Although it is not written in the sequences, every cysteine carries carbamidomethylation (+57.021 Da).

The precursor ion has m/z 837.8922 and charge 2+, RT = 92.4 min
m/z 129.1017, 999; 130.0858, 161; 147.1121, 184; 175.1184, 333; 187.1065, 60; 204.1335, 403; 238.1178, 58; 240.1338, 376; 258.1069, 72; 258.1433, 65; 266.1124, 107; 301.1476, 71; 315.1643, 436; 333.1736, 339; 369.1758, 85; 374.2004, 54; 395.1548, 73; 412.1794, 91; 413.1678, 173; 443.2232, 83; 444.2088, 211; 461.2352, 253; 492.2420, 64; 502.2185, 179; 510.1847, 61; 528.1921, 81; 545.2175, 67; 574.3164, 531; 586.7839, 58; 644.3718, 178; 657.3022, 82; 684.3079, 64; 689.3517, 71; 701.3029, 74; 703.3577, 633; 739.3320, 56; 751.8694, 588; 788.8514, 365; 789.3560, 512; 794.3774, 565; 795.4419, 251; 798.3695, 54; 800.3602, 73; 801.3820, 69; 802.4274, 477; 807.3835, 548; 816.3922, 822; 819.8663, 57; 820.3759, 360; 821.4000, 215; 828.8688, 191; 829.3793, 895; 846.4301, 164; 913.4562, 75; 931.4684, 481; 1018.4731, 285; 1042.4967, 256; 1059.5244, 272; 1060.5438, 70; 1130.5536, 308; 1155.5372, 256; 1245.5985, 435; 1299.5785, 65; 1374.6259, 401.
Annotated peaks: y1-H2O (129.1017) | parent-NH3++ (829.3793) | y6 (703.3577) | y13++ (751.8694) | y5 (574.3164) | y8 (931.4684) | y7 (802.4274) | y3-H2O (315.1643) | y11 (1245.5985) | y2 (204.1335) | y12 (1374.6259) | internal KE-H2O (240.1338) | y3 (333.1736) | y10 (1130.5536) | y9 (1059.5244) | y9-NH3 (1042.4967) | y4 (461.2352) | y4-NH3 (444.2088) | y1 (147.1121) | b3-NH3 (413.1678) | y1-NH3 (130.0858) | b3-H2O (412.1794) | y4-H2O (443.2232) | b4-NH3 (528.1921) | y8-H2O (913.4562) | internal QE (258.1069) | b2 (301.1476) | b4 (545.2175) | internal KE (258.1433) | y2-NH3 (187.1065)
Ranked matches:
#1 [Carbamyl]-EKEDAQEVELQEGK | very high
Formula: C68H111N19O30
Precursor mass error: -2.7 ppm
Matched intensity: 59%
Measured neutral mass: 1673.770 Da
Order not shown by the fragments: none

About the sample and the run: This sample is of Homo sapiens origin. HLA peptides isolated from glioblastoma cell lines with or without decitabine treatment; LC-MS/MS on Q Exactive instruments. Experimental condition: material: glioblastoma cell line cells. Fragmented by HCD.